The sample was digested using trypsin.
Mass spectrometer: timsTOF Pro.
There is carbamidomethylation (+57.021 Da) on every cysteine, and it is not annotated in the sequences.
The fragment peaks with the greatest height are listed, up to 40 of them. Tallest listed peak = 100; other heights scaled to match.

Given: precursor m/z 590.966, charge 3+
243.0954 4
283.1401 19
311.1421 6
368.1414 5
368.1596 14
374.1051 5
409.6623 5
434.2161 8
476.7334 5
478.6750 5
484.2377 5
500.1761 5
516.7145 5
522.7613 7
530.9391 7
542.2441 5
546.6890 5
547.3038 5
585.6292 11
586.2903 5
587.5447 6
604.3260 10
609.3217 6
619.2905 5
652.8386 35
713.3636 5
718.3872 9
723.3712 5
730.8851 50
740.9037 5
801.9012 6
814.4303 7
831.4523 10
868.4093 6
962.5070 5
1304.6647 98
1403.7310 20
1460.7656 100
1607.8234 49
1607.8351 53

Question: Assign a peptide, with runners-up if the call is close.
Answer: YFGVSEEKLNGLSAEK (almost certain)

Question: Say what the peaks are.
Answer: y4 at 434.22, y5 +L at 547.30, y6 +G at 604.33, y7 +N at 718.39, y8 +L at 831.45, y11++ +EEK at 609.32, y12 +S at 1304.66, y12++ at 652.84, y13 +V at 1403.73, y14 +G at 1460.77, y14++ at 730.89, y15 +F at 1607.82, b2 +YF at 311.14, b3 +G at 368.16, y8-NH3 at 814.43, a2 at 283.14

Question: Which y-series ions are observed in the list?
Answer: y4, y5, y6, y7, y8, y11, y12, y13, y14 and y15.

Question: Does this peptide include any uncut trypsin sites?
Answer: After K8; 1 in total.

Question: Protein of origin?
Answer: SapC surface layer protein (CCNA_00215, A0A0H3C4Q7), residues 206 to 221.

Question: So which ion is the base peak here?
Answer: The annotation at m/z 1460.7656 is y14, which stands for the last 14 residues (GVSEEKLNGLSAEK), charge 1+.